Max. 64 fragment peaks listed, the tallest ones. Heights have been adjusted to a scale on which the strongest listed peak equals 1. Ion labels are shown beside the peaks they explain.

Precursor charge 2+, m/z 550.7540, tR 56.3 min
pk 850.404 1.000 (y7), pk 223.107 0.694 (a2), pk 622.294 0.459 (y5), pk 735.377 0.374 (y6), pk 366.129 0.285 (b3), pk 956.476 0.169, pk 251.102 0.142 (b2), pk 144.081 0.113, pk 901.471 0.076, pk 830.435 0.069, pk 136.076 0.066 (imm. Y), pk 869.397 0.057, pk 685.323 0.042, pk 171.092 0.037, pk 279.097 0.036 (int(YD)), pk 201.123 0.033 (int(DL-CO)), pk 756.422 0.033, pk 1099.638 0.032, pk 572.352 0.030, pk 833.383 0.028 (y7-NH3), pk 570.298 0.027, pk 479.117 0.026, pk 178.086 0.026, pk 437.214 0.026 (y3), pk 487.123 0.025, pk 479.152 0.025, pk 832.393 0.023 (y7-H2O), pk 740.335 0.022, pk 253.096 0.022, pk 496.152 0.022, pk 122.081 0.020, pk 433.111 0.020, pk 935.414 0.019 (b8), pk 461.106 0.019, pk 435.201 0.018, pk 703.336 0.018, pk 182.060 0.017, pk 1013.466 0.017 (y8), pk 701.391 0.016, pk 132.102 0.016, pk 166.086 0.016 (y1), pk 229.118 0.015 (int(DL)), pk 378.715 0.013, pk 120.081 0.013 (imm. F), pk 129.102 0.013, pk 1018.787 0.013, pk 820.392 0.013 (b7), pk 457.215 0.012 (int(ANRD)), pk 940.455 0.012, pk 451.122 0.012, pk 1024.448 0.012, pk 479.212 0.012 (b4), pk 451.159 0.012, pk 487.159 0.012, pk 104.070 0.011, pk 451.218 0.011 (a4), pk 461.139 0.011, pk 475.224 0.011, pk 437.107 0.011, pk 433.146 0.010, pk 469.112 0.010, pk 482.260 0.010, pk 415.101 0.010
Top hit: SYDLANRDF (very strong, 99%)
Formula: C48H69N13O17
Monoisotopic mass: 1099.4934 Da
Explained intensity: 74%
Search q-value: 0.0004
Source protein: Endoribonuclease Dicer (DICER1, Q9UPY3)
Protein's organism: Homo sapiens
Measured neutral mass: 1099.493 Da
Order not shown by the fragments: A5-N6

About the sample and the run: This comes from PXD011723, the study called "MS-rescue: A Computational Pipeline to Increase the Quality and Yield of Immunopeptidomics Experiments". The analysed material came from Homo sapiens. Sample details: strain: Jurkat; material: cells; health: T-cell acute lymphoblastic leukemia; treatment: lysis with sodium deoxycholate; dose: 0.25% (w/v); extract: HLA class I immunoprecipitation (W6/32); fraction: pooled odd fractions. Take into account that no protease digestion was applied to these peptides. Recorded on Orbitrap Fusion Lumos.